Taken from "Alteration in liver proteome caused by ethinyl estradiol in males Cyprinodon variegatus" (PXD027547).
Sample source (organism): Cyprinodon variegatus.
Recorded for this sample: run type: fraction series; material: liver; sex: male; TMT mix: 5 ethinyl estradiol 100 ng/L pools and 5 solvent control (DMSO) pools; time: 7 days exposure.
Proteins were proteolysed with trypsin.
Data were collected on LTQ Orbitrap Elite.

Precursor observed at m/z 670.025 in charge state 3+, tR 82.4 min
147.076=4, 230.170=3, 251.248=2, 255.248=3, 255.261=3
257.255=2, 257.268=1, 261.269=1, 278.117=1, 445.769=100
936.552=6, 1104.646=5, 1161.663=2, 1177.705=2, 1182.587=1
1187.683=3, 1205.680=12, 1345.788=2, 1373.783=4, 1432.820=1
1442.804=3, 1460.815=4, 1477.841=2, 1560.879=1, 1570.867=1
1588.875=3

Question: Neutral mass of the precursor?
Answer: 2007.053 Da, found by subtracting 1.00728 from the m/z and multiplying the difference by 3.

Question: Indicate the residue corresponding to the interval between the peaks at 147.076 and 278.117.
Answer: Spacing 131.041 -> methionine (M), residue mass 131.040.

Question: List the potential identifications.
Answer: {"[TMT6plex]-GEYK[TMT6plex]PATPASQAAMQ": 0.99}

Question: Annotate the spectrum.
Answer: y1 147.076, tag ion 230.170, y2 278.117, b4 936.552, b6 1104.646, b7-H2O 1187.683, a9 1345.788, b9 1373.783, a10 1432.820, b10-H2O 1442.804, b10 1460.815, a11 1560.879, b11-H2O 1570.867, b11 1588.875

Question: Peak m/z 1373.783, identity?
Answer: The ion b9 accounts for m/z 1373.783: the first 9 residues (GEYKPATPA), charge 1+.

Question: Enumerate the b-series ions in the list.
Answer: b4, b6, b9, b10 and b11.

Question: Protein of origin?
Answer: Fructose-bisphosphate aldolase (A0A3Q2EIU3), residues 342 to 356; it is shared, with other genes numbering 1.

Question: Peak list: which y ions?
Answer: y1 and y2.